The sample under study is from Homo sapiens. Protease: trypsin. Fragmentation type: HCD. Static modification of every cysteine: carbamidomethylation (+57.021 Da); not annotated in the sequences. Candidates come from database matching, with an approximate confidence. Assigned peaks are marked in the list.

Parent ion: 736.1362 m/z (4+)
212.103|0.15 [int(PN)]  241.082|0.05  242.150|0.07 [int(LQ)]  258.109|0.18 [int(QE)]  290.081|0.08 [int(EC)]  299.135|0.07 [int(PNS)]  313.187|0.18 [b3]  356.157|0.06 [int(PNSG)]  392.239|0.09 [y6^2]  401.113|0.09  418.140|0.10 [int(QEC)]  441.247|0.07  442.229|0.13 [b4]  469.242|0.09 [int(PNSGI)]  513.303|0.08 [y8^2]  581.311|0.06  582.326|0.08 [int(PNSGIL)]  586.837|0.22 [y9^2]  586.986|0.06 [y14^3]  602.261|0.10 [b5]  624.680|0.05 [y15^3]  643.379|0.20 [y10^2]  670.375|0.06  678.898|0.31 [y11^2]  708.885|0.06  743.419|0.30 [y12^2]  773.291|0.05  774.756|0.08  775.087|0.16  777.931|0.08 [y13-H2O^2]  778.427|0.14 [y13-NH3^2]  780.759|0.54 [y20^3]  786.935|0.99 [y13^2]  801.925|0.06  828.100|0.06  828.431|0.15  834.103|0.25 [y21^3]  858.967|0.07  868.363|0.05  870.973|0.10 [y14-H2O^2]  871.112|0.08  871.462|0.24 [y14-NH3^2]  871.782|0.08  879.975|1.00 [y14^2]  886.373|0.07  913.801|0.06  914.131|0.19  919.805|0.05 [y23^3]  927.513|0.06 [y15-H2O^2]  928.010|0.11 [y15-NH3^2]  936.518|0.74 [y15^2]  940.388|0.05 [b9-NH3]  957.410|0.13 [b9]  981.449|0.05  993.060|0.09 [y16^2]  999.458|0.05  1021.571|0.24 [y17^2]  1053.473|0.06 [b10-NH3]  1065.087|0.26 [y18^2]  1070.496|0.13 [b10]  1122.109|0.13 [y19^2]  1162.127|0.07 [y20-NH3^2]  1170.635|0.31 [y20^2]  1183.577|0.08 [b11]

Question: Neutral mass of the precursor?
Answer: 2940.516 Da, which is the difference m/z − 1.00728 multiplied by 4.

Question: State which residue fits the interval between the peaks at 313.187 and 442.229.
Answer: Measured gap 129.042 versus residue mass 129.043: a match to glutamate (E).

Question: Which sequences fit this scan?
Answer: ALQECPNSGILWSEAIFLEARPQRR (prob. 99%)

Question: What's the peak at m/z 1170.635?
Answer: The peak at m/z 1170.635 is assigned to y20^2, which represents the last 20 residues (PNSGILWSEAIFLEARPQRR), charge 2+.

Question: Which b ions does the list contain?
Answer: b3, b4, b5, b9, b10 and b11.

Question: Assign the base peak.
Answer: At m/z 879.975 the ion is y14^2, which denotes the last 14 residues (WSEAIFLEARPQRR), charge 2+.

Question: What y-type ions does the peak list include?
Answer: y6, y8, y9, y10, y11, y12, y13, y14, y15, y16, y17, y18, y19, y20, y21 and y23.